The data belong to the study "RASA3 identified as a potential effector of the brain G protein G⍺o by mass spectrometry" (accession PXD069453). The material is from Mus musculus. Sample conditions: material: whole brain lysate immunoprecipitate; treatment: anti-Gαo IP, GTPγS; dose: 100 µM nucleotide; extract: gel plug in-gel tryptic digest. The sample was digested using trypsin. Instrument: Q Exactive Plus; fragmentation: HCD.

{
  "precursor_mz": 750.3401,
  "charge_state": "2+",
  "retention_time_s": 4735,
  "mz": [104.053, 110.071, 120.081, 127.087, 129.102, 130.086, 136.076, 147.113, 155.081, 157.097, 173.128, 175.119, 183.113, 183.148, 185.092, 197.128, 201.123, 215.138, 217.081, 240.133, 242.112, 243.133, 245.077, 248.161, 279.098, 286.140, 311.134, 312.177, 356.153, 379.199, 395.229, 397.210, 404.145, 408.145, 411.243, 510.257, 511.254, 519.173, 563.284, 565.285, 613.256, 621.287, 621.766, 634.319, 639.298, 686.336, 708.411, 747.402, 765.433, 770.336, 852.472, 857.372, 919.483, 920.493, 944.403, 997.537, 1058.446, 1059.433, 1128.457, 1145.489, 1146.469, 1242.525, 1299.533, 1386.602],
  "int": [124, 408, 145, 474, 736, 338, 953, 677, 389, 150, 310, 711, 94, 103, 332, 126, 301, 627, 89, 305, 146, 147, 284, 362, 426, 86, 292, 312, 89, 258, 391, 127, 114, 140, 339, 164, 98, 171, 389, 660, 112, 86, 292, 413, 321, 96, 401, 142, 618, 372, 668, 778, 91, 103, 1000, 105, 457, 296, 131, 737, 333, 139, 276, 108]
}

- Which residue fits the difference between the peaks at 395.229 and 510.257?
  The distance between the peaks is 115.028, which fits the residue mass of aspartate (D), 115.027.

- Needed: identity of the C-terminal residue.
  It is lysine (K).

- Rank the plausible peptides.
  LSGPSNSSMEDFTK
Conf.: 0.99

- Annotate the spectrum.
  944.403 = y8 | 857.372 = y7 | 1145.489 = y10 | 129.102 = y1-H2O | 147.113 = y1 | 1058.446 = y9 | 395.229 = y3 | 770.336 = y6 | 248.161 = y2 | 130.086 = y1-NH3 | 639.298 = y5 | 173.128 = a2 | 240.133 = b3-H2O | 201.123 = b2 | 621.766 = y11 2+ | 510.257 = y4 | 242.112 = internal SGP | 120.081 = immonium F | 1242.525 = y11 | 1128.457 = y10-NH3 | 104.053 = immonium M | 613.256 = y11-NH3 2+ | 183.113 = b2-H2O | 621.287 = y5-H2O

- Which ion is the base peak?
  m/z 944.403 is due to y8, that is, the last 8 residues (SSMEDFTK), charge 1+.

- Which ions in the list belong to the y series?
  y1, y2, y3, y4, y5, y6, y7, y8, y9, y10 and y11.

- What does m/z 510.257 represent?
  m/z 510.257, ion y4, the last 4 residues (DFTK), charge 1+.

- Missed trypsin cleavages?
  It has none.